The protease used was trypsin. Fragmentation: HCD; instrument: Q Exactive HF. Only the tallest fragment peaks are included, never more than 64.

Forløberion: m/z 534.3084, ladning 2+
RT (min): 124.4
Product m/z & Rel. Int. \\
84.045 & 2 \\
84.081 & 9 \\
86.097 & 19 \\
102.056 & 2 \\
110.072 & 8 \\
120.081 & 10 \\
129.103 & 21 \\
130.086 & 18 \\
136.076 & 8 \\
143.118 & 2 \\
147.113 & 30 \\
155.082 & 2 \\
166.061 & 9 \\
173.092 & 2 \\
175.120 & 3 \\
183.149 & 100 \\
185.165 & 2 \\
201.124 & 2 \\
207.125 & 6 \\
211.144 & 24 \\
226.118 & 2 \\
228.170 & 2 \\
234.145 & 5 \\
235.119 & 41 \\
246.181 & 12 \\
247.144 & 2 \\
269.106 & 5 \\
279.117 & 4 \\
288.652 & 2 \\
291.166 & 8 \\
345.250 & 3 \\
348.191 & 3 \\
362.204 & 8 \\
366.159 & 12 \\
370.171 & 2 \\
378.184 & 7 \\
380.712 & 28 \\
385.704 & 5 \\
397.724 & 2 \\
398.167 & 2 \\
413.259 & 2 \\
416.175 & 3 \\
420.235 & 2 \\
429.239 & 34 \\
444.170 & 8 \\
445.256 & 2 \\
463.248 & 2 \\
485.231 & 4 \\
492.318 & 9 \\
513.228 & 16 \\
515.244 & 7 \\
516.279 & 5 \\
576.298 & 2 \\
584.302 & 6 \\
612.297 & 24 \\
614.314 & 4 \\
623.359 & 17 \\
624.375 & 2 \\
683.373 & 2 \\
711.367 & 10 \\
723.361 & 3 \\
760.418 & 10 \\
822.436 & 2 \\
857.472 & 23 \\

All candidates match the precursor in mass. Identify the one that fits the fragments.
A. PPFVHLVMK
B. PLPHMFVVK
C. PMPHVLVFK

Which one? B, PLPHMFVVK. Matches among the b and y ions: 1 for A, 15 for B and 1 for C.

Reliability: confident
Explained peaks: 84.081 imm(K-NH3) | 86.097 imm(L/I) | 110.072 imm(H) | 120.081 imm(F) | 129.103 y1-H2O+ | 130.086 y1-NH3+ | 147.113 y1+ | 183.149 a2+ | 207.125 internal PH-CO | 211.144 b2+ | 228.170 y2-H2O+ | 235.119 internal PH | 246.181 y2+ | 247.144 internal FV | 269.106 internal HM | 279.117 internal MF | 288.652 b5++ | 345.250 y3+ | 366.159 internal PHM | 378.184 internal MFV | 380.712 y6++ | 416.175 internal HMF | 429.239 y7++ | 445.256 b4+ | 492.318 y4+ | 513.228 internal PHMF | 515.244 internal HMFV | 576.298 b5+ | 612.297 internal PHMFV | 623.359 y5+ | 711.367 internal PHMFVV | 723.361 b6+ | 760.418 y6+ | 822.436 b7+ | 857.472 y7+